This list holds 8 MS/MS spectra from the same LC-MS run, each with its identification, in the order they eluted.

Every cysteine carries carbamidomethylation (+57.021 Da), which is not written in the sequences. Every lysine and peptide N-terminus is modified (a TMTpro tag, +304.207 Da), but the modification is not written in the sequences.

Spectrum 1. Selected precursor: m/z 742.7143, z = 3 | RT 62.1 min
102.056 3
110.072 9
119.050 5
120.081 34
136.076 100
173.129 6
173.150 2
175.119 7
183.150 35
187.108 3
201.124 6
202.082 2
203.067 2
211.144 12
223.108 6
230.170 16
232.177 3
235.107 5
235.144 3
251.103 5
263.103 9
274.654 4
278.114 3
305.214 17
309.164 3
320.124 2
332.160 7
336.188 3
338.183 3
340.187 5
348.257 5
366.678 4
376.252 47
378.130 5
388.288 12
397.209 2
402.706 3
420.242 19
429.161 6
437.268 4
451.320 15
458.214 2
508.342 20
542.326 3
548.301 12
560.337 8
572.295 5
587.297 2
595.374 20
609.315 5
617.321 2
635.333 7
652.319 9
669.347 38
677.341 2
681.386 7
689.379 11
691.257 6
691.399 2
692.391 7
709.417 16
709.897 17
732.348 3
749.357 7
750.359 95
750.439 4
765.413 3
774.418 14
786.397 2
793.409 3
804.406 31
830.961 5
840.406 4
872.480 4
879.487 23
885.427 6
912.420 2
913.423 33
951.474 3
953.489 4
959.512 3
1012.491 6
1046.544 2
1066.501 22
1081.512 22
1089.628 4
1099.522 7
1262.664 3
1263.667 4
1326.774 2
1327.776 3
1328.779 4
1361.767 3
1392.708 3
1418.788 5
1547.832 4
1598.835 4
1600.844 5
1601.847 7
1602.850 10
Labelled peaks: immonium E at 102.056 | immonium F at 120.081 | immonium Y at 136.076 | cleaved tag at 305.214 | a1 at 348.257 | b1 at 376.252 | internal DFD at 378.130 | internal PSED at 429.161 | y1 at 451.320 | y2 at 508.342 | b3-H2O at 542.326 | b3 at 560.337 | y3 at 595.374 | b4 at 689.379 | internal PSEDFD at 691.257 | y4-NH3 at 692.391 | y4 at 709.417 | b5-H2O at 786.397 | b5 at 804.406 | y5 at 872.480 | b6 at 951.474 | y6 at 959.512 | y7 at 1046.544 | b7 at 1066.501
Possible peptides:
1. APSEDFDLSSYNSGK as its M+1 isotope - 99%
PTMs: only the fixed ones
Monoisotopic mass: 2224.1145 Da
Order not shown by the fragments: P2-S3

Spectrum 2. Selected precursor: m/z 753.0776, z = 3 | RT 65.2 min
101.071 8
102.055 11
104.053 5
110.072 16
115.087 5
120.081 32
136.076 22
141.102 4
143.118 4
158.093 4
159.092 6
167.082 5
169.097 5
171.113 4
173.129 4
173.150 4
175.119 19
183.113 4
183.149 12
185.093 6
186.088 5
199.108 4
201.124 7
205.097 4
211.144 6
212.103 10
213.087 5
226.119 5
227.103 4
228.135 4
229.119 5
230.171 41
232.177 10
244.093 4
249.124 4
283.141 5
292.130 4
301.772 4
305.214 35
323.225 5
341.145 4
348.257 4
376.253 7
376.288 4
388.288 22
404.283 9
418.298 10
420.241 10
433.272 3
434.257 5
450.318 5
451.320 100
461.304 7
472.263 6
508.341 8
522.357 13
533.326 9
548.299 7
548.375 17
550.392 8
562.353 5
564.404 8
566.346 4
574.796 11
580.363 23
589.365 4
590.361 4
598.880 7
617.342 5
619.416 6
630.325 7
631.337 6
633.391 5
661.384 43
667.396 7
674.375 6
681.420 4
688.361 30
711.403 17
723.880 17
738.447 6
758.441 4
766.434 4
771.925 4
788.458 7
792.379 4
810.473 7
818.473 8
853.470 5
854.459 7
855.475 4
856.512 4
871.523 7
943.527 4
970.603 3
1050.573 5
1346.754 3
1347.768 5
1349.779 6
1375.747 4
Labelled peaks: immonium E at 102.055 | immonium M at 104.053 | cleaved tag at 305.214 | b1 at 434.257 | y1 at 451.320 | y2-H2O at 562.353 | b7++ at 574.796 | y2 at 580.363 | b2 at 590.361 | b8++ at 631.337 | b9++ at 688.361 | y3 at 711.403 | b10++ at 723.880 | y4 at 810.473 | b4 at 818.473
Possible peptides:
1. ERDLSENLNAVMEK as its M+1 isotope - 99%
PTMs: only the fixed ones
Monoisotopic mass: 2255.2077 Da
Order not shown by the fragments: D3-L4, S5-N7

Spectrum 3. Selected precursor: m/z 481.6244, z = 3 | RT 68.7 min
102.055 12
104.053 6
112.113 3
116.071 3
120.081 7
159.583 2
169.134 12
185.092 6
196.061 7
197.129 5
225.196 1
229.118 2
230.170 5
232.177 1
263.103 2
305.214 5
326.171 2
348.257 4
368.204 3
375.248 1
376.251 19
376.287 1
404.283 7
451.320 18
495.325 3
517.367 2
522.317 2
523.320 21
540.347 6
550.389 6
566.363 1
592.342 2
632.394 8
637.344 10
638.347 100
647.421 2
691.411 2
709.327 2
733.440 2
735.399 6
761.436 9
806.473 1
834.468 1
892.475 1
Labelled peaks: immonium E at 102.055 | immonium M at 104.053 | cleaved tag at 305.214 | a1 at 376.287 | b1 at 404.283 | y1 at 451.320 | b2 at 517.367 | y2 at 550.389 | b3 at 632.394 | a4 at 733.440 | b4 at 761.436 | b5 at 892.475
Possible peptides:
1. VLDEMVK as its M+1 isotope - 99%
PTMs: only the fixed ones
Monoisotopic mass: 1440.8507 Da
Order not shown by the fragments: none

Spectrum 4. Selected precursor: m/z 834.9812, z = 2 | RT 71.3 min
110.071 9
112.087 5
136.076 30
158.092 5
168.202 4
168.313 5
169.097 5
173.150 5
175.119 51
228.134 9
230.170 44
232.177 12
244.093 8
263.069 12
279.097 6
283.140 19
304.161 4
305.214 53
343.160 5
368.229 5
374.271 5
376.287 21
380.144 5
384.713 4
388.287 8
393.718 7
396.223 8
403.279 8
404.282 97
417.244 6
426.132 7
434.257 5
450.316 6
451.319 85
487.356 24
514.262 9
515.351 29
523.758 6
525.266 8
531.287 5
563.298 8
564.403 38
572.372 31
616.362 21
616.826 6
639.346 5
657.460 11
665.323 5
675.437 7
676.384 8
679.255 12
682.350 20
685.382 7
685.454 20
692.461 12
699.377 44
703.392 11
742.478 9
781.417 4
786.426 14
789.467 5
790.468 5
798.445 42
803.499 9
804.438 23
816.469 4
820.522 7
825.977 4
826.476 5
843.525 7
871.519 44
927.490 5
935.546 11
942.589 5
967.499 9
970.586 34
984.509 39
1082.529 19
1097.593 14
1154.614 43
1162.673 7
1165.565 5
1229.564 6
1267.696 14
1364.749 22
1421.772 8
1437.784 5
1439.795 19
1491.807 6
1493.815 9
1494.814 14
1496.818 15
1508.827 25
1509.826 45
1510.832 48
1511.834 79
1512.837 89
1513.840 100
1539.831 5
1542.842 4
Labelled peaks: immonium R-NH3 at 112.087 | y1-NH3 at 158.092 | y1 at 175.119 | internal GLG at 228.134 | internal PAN at 283.140 | y2 at 304.161 | cleaved tag at 305.214 | a1 at 374.271 | internal PANL at 396.223 | y3 at 417.244 | a2 at 487.356 | y4-NH3 at 514.262 | b2 at 515.351 | internal PANLE at 525.266 | y4 at 531.287 | b3 at 572.372 | a4 at 657.460 | y6-NH3 at 682.350 | b4 at 685.454 | y6 at 699.377 | b5 at 742.478 | y7-NH3 at 781.417 | y7 at 798.445 | precursor-H2O++ at 825.977 | precursor-NH3++ at 826.476 | a6 at 843.525 | b6 at 871.519 | y8 at 927.490 | a7 at 942.589 | b7 at 970.586 | y9 at 984.509 | y10 at 1097.593 | y11 at 1154.614 | y12 at 1267.696
Possible peptides:
1. PLGLGEVPANLER - 99%
PTMs: only the fixed ones
Monoisotopic mass: 1667.9531 Da
Precursor mass error: -3.2 ppm
Order not shown by the fragments: P8-A9

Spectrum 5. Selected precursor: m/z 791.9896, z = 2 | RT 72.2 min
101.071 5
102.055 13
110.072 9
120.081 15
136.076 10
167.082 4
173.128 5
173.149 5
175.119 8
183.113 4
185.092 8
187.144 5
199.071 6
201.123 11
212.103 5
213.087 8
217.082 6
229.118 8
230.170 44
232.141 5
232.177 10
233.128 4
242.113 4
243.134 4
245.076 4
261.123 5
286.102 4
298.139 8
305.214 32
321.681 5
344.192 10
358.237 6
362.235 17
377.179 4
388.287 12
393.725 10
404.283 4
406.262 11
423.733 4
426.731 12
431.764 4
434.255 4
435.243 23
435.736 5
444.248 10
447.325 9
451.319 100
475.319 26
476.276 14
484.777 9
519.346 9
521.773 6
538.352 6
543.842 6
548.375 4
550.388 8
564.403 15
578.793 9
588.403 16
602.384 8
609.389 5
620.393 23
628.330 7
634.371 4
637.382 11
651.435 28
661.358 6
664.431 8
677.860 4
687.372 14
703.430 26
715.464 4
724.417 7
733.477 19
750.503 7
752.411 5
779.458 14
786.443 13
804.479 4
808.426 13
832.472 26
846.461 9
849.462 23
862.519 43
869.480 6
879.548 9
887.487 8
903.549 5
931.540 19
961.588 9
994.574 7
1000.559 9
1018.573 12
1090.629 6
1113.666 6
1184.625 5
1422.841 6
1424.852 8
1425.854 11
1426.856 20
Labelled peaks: immonium E at 102.055 | cleaved tag at 305.214 | b1 at 362.235 | y5-NH3++ at 431.764 | a2 at 447.325 | y1 at 451.319 | b2 at 475.319 | y2 at 564.403 | b3 at 588.403 | y3 at 651.435 | b4 at 703.430 | y4-NH3 at 733.477 | y4 at 750.503 | a5 at 804.479 | b5 at 832.472 | y5-NH3 at 862.519 | y5 at 879.548 | a6 at 903.549 | b6 at 931.540 | y6 at 994.574 | b7-H2O at 1000.559 | b7 at 1018.573 | y7-NH3 at 1090.629
Possible peptides:
1. GLIDEVSIK as its M+1 isotope - 99%
PTMs: only the fixed ones
Monoisotopic mass: 1580.9635 Da
Order not shown by the fragments: none

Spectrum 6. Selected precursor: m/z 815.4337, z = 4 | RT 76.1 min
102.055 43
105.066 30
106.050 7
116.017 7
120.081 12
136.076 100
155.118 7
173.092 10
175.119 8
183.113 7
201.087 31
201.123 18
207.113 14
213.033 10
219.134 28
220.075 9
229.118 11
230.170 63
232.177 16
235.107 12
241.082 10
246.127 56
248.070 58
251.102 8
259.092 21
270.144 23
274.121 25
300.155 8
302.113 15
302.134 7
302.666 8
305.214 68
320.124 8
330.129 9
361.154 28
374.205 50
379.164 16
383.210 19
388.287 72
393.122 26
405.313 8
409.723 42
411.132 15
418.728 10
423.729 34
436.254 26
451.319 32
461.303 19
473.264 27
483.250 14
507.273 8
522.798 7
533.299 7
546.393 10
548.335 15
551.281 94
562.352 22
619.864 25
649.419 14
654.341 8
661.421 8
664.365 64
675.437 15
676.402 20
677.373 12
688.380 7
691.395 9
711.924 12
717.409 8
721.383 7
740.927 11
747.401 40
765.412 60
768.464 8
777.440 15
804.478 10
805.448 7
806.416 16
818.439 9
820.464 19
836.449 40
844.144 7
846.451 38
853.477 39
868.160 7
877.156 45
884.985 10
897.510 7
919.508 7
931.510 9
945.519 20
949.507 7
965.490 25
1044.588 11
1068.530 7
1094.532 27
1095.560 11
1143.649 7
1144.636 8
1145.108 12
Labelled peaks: immonium E at 102.055 | y1 at 106.050 | immonium Y at 136.076 | y2-H2O at 201.123 | y2 at 219.134 | internal DLA at 300.155 | internal TAE at 302.134 | cleaved tag at 305.214 | internal AEE at 330.129 | y3-H2O at 361.154 | y3 at 379.164 | internal YSC-H2O at 393.122 | internal YSC at 411.132 | b1 at 436.254 | b2 at 551.281 | internal KDL at 661.421 | b3 at 664.365 | internal ELK at 675.437 | internal EKD at 677.373 | internal KEE at 691.395 | b4-H2O at 747.401 | b4 at 765.412 | b12+++ at 777.440 | internal EELK at 804.478 | internal EEKD at 806.416 | b5-H2O at 818.439 | b9++ at 820.464 | b5 at 836.449 | b14+++ at 853.477 | b15+++ at 877.156 | b10++ at 884.985 | b16+++ at 931.510 | b11++ at 949.507 | b6 at 965.490 | b7 at 1094.532
Possible peptides:
1. MDLTAEELKEEKDLAYSCLS as its M+1 isotope - 99%
PTMs: only the fixed ones
Monoisotopic mass: 3256.7029 Da
Order not shown by the fragments: L8-K9, D13-L14

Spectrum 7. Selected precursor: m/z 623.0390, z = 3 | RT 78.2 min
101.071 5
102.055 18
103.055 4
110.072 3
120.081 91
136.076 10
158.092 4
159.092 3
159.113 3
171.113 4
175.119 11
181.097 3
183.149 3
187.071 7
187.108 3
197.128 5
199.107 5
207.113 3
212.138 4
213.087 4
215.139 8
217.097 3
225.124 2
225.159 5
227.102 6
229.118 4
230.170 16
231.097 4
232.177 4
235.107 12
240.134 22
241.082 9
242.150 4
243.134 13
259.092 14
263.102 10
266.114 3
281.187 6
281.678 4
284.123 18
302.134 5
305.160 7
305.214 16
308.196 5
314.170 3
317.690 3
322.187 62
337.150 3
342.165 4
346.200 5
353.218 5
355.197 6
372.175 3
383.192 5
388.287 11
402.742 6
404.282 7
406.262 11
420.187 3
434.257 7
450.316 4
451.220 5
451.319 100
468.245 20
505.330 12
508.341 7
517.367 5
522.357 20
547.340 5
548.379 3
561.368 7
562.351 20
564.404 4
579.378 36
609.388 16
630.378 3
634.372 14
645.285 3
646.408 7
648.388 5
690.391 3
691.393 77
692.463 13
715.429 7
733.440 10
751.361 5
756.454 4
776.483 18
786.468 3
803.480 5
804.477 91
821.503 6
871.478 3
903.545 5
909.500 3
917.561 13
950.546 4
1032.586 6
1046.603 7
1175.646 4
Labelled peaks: immonium Q at 101.071 | immonium E at 102.055 | y2-NH3++ at 281.678 | cleaved tag at 305.214 | internal IEE at 372.175 | y4-NH3++ at 402.742 | b1 at 406.262 | y1 at 451.319 | b2 at 505.330 | y2-H2O at 561.368 | y2-NH3 at 562.351 | y2 at 579.378 | b3 at 634.372 | b4 at 691.393 | y3 at 692.463 | a5 at 776.483 | b5-H2O at 786.468 | b5 at 804.477 | y4 at 821.503 | b6 at 917.561 | y5 at 950.546 | b7 at 1046.603 | b8 at 1175.646
Possible peptides:
1. TVQ(+0.98)GLIEELQK - 99%
PTMs: deamidation on Q3
Monoisotopic mass: 1866.0959 Da
Precursor mass error: -0.4 ppm
Order not shown by the fragments: none

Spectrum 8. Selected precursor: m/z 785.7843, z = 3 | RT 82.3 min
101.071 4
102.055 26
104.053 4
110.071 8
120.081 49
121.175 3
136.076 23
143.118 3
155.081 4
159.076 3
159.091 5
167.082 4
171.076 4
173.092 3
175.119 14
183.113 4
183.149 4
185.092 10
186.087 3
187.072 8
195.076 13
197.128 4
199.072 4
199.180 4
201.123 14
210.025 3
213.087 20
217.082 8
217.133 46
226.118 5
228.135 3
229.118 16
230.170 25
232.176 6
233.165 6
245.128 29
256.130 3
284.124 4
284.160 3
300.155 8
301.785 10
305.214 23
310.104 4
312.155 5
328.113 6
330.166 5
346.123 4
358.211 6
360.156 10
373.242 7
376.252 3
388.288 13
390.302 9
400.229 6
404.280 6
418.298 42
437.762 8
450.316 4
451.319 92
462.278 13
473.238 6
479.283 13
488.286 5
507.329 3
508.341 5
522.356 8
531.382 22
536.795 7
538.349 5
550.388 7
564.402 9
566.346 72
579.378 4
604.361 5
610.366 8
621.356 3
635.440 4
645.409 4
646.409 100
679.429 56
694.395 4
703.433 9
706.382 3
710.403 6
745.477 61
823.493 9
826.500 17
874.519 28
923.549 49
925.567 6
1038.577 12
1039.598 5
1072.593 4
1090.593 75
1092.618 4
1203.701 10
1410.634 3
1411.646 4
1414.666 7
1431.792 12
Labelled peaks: immonium E at 102.055 | immonium F at 120.081 | internal DP-CO at 185.092 | internal TD-H2O at 199.072 | internal LD-CO at 201.123 | internal DP at 213.087 | internal TD at 217.082 | internal PF-CO at 217.133 | internal LD at 229.118 | internal PF at 245.128 | cleaved tag at 305.214 | internal VET-H2O at 312.155 | internal ETD-H2O at 328.113 | internal VET at 330.166 | internal ETD at 346.123 | internal PFL at 358.211 | internal DPF at 360.156 | a1 at 390.302 | b1 at 418.298 | y1 at 451.319 | y5++ at 462.278 | internal LDPF at 473.238 | b2 at 531.382 | y2 at 566.346 | b3 at 646.409 | y3 at 679.429 | b4 at 745.477 | y4 at 826.500 | b5 at 874.519 | y5 at 923.549 | y6 at 1038.577 | b7-H2O at 1072.593 | b7 at 1090.593 | b10 at 1431.792
Possible peptides:
1. ILDVETDILDPFLDK as its M+1 isotope - 99%
PTMs: only the fixed ones
Monoisotopic mass: 2353.3278 Da
Order not shown by the fragments: T6-D7

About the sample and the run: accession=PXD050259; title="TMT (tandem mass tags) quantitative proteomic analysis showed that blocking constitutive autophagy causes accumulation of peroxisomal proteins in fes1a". Taxon: Arabidopsis thaliana. The study asks how autophagy contributes to acquired thermotolerance in Arabidopsis lacking the HSP70 co-chaperone FES1a. atg7 and atg7 fes1a seedlings were heat-acclimated, exposed to lethal heat stress and allowed to recover for 24 h, with unstressed seedlings as controls, in three biological replicates. Proteomes were compared by TMT quantitative proteomics. Nine-day-old seedlings were lysed in SDT buffer, digested with trypsin by FASP, and 100 µg peptides per sample were TMT-labelled. The pooled peptides were fractionated and analysed by LC-MS/MS on a Q Exactive HF. Sample conditions: material: seedlings; medium: MS solid medium. Proteolytic enzyme: trypsin. Spectra from Q Exactive HF, fragmentation method HCD.